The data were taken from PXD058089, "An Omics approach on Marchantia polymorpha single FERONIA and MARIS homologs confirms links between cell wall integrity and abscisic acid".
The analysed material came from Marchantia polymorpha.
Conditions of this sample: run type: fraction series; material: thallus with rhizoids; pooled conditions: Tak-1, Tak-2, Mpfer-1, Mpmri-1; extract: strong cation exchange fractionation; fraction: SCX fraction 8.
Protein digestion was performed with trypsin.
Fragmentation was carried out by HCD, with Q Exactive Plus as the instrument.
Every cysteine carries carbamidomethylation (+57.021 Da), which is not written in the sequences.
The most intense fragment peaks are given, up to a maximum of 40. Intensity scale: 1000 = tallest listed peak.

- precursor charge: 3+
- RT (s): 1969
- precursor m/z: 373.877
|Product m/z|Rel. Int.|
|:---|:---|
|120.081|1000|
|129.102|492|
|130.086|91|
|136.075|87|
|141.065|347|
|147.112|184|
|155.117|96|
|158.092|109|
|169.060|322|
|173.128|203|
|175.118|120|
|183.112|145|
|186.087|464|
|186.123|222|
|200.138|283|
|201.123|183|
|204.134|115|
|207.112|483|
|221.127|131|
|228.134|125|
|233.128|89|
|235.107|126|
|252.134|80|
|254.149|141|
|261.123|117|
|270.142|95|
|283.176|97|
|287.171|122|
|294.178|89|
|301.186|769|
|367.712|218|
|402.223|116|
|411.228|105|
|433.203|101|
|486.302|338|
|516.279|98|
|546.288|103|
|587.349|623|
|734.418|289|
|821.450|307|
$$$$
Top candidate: ANLSFTGKPGK - firm
Modifications: none
Chemical formula: C50H82N14O15
Cleavages seen: 8 of 10
Neutral mass: 1118.609 Da
Peak labels: 120.081 -> imm F, 129.102 -> y1-H2O, 130.086 -> y1-NH3, 147.112 -> y1, 158.092 -> a2, 169.060 -> b2-NH3, 173.128 -> internal-LS-CO, 183.112 -> internal-LS-H2O, 186.087 -> b2, 186.123 -> y2-H2O, 200.138 -> internal-NL-CO, 201.123 -> internal-LS, 204.134 -> y2, 207.112 -> internal-SF-CO, 228.134 -> internal-NL, 235.107 -> internal-SF, 283.176 -> y3-H2O, 287.171 -> internal-TGK, 294.178 -> y6 2+, 301.186 -> y3, 367.712 -> y7 2+, 402.223 -> y8-H2O 2+, 411.228 -> y8 2+, 486.302 -> y5, 516.279 -> y10-NH3 2+, 587.349 -> y6, 734.418 -> y7, 821.450 -> y8